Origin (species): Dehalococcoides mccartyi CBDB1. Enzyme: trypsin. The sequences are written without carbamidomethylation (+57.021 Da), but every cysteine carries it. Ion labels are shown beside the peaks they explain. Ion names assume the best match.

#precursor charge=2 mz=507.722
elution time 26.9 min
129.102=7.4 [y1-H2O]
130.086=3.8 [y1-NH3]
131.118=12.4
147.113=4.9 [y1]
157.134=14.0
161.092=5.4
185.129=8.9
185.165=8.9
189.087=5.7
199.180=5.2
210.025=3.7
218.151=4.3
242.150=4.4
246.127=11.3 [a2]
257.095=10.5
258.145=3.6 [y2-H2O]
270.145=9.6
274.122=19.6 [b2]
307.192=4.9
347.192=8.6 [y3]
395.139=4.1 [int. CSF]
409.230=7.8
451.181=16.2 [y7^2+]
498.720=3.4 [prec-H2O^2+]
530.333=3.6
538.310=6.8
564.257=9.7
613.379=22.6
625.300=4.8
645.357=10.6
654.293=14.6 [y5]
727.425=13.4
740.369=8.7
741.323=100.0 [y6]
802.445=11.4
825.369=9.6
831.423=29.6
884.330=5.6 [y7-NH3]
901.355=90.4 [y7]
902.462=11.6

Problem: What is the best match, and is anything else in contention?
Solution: ICSFCAEK
Certainty: confident
Alternative assignments: -

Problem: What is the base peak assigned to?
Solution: At m/z 741.323: y6, corresponding to the last 6 residues (SFCAEK), charge 1+.

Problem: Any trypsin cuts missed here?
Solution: None.